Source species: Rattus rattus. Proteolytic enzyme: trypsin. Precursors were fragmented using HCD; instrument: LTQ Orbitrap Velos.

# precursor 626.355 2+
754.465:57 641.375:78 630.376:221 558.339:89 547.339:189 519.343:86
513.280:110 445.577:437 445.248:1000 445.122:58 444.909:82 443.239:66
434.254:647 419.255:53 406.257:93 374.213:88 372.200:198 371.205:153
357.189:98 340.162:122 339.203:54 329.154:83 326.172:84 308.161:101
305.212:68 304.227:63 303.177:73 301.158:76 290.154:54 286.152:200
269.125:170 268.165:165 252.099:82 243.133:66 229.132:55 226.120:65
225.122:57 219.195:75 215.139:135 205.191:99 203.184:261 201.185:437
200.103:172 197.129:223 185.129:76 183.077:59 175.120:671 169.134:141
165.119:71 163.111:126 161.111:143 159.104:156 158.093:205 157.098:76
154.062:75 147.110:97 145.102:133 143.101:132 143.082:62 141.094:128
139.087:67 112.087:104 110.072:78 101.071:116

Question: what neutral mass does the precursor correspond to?
The value is 1250.695 Da, the product of (m/z − 1.00728) and 2.

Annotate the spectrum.
y1 +R (175.120); y2 +Q (303.177); y3 +A (374.213); y4 +A (445.248); y5 +I (558.339); b1 +(itraq8)-E (434.254); b2 +I (547.339); y1-NH3 (158.093); y2-NH3 (286.152); y3-NH3 (357.189); y6-CH4SO (641.375); y7-CH4SO (754.465); b3-CH4SO (630.376); a1 (406.257); a2 (519.343); Imm-Q (101.071); Imm-R-NH3 (112.087); intact tag (305.212)

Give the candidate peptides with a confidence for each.
1. (itraq8)-EIM(ox)IAAQR 99%

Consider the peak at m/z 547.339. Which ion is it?
Peak at m/z 547.339, assigned b2: the first 2 residues (EI), charge 1+.

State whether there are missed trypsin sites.
No missed sites.

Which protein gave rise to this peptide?
Cytochrome c oxidase subunit 5B, mitochondrial (Cox5b, P12075, Rattus norvegicus), residues 50 to 57.